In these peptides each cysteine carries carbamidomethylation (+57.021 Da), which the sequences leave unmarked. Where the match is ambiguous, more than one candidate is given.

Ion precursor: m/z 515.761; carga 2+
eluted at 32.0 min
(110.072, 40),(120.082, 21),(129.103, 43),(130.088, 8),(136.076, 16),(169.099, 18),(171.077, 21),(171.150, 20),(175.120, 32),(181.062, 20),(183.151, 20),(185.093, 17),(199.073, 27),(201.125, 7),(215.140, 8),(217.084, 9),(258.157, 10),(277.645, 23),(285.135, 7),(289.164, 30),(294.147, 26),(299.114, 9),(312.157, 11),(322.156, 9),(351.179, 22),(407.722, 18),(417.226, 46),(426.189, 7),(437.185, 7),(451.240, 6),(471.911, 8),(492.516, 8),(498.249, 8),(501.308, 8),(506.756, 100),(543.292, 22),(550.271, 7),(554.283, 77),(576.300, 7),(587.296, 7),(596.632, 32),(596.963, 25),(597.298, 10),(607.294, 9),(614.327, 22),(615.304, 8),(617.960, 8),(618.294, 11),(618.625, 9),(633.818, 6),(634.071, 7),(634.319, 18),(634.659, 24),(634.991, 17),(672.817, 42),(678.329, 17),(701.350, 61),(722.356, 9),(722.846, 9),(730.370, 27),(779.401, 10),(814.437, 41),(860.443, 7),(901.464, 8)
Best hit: [Acetyl]-SSLFHQGGR 99%
Explained intensity: 47% | Cleavages seen: 7 of 8 | Organism: Homo sapiens | Observed mass: 1029.507 Da | Residues whose order the peaks leave open: none
Annotated peaks: 110.07 Imm-H, 120.08 Imm-F, 175.12 y1, 199.07 b2-H2O, 201.13 int. SL, 217.08 b2, 277.65 y5++, 285.14 int. FH, 289.16 y3, 312.16 b3-H2O, 351.18 y6++, 407.72 y7++, 417.23 y4, 451.24 y8++, 506.76 p-H2O++, 554.28 y5, 701.35 y6, 814.44 y7, 901.46 y8

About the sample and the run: The sample material stems from Homo sapiens. For digestion, trypsin was used. How were the ions fragmented? By HCD.